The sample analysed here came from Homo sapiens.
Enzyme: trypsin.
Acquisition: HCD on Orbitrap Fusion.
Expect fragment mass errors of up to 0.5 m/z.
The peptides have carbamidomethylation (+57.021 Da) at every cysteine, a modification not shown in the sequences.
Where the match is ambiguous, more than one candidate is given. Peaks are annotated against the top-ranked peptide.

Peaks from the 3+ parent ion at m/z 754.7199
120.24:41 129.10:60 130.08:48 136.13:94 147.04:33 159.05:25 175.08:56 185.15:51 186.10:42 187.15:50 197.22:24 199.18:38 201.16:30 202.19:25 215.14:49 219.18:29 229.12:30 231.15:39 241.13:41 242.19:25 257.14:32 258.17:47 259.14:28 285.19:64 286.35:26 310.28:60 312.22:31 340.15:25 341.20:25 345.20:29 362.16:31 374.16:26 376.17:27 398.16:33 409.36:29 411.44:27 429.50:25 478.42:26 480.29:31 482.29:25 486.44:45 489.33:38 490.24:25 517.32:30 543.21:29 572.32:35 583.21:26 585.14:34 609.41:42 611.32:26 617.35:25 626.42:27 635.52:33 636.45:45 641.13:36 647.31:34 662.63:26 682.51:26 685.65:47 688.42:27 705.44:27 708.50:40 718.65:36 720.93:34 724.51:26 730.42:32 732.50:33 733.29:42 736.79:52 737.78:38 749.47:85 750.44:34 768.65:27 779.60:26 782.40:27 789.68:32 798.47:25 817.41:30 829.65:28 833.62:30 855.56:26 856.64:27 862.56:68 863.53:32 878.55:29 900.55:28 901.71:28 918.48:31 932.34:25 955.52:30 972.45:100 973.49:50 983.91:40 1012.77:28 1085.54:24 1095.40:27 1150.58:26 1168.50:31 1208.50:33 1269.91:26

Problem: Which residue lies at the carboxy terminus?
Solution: K, lysine.

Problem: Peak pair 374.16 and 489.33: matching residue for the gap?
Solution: The peaks are 115.17 apart, matching aspartate (D) with residue mass 115.03.

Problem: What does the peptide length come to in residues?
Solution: 19 residues in total.

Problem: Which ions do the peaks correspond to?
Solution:
- 147.04: y1 +K
- 374.16: y3 +VQ
- 489.33: y4 +D
- 636.45: y5 +M[+15.9949]
- 749.47: y6 +I
- 862.56: y7 +I
- 285.19: b2 +FH
- 429.50: b7^2+
- 972.45: b8 +D
- 1085.54: b9 +L
- 543.21: b9^2+
- 878.55: b15-18^2+
- 257.14: a2 or y2-18
- 120.24: imm F
- 750.44: y6 isotope
- 863.53: y7 isotope
- 973.49: b8 isotope

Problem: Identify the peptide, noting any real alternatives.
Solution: FHIENTDDLTTLIIM[+15.9949]DVQK (0.99)

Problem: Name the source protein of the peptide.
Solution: Titin (TTN, Q8WZ42), residues 34304 to 34322.

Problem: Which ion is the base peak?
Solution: m/z 972.45 is b8: the first 8 residues (FHIENTDD), charge 1+.

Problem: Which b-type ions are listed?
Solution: b2, b7, b8 and b9.